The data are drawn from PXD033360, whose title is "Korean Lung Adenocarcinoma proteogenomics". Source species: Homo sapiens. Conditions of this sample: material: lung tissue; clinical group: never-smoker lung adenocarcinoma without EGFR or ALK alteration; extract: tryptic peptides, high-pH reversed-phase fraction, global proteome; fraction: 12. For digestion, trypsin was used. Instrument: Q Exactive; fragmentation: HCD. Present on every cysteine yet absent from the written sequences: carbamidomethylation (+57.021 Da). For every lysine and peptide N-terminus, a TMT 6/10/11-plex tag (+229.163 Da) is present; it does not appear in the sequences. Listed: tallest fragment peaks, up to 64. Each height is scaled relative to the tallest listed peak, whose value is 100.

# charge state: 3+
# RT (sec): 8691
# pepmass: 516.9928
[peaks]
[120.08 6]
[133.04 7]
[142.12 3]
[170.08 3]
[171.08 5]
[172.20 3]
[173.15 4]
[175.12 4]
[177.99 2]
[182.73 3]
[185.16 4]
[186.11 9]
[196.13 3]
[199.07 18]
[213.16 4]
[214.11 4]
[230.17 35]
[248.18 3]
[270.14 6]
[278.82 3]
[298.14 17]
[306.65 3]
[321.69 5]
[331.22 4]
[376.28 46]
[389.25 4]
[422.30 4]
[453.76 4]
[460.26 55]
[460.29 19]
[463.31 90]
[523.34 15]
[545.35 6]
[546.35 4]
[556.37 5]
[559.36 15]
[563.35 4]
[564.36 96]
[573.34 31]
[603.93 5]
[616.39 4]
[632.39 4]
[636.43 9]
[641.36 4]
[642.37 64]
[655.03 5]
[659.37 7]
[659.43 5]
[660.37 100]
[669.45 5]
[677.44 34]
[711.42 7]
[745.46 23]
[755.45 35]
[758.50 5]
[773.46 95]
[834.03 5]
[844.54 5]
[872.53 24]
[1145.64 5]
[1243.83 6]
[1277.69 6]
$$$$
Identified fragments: internal LV-CO (185.16), internal LV (213.16), tag ion (230.17), b1 (331.22), y1 (376.28), b2 (460.26), y2 (463.31), y3-H2O (546.35), y3 (564.36), b3 (573.34), a4 (632.39), b4-H2O (642.37), y4-H2O (659.43), b4 (660.37), y4 (677.44), a5 (745.46), b5-H2O (755.45), y5-H2O (758.50), b5 (773.46), a6 (844.54), b6 (872.53)
Top candidate: TEISLVLTSK, confident
PTMs: only the fixed ones; Chemical formula: C64[13C]8H127N13[15N]2O21; Calculated monoisotopic mass: 1547.9540 Da; Precursor error: +1.7 ppm; Bonds covered: 9 of 9; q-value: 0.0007; From protein: Ras GTPase-activating-like protein IQGAP2 (IQGAP2, Q13576); Order not fixed by the main ion series: none